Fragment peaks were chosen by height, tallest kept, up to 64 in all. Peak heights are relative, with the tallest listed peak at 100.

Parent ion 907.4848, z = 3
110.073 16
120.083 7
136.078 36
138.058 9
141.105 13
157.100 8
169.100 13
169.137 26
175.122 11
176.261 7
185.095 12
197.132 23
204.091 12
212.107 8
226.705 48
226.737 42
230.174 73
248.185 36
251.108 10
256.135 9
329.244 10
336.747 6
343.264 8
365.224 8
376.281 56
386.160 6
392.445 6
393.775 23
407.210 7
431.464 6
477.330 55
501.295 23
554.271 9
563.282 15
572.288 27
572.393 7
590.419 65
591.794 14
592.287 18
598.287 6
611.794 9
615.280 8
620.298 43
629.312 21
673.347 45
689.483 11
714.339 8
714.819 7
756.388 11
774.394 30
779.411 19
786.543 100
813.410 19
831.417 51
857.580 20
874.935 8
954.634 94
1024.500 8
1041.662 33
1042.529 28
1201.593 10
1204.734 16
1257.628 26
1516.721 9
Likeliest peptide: [TMT6plex]-VGDGDTGPNTGGMGAYSPAPVLTK[TMT6plex] 99%
PTMs: a TMT 6/10/11-plex tag on the N-terminus and a TMT 6/10/11-plex tag on K24
Calculated mass: 2719.3893 Da
Error: +15.9 ppm
Backbone bonds with an ion: 16 of 23
Precursor neutral mass: 2719.433 Da
Order taken from the database: G2-D3, G4-D5, P8-N9, T10-G12, M13-A15
Matched peaks:
376.281,y1
477.330,y2
590.419,y3
689.483,y4
786.543,y5
393.775,y5 2+
857.580,y6
954.634,y7
1041.662,y8
1204.734,y9
329.244,b1
501.295,b3
673.347,b5
774.394,b6
831.417,b7
1042.529,b9
1257.628,b12
1516.721,b15
756.388,b6-H2O
813.410,b7-H2O
1024.500,b9-H2O
141.105,int PA-CO
157.100,int SP-CO
169.100,int PA
169.137,int PV-CO
185.095,int SP
197.132,int PV
212.107,int PN
251.108,int YS
256.135,int TGP
365.224,int PAPV
136.078,imm Y
230.174,cleaved tag

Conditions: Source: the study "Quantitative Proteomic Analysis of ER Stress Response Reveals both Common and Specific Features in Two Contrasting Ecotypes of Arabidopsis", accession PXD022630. The biological source of the sample is Arabidopsis thaliana. Sample conditions: material: whole seedlings. Peptides were produced with trypsin as the protease. The fragmentation method was HCD, and the measurements were made on Q Exactive.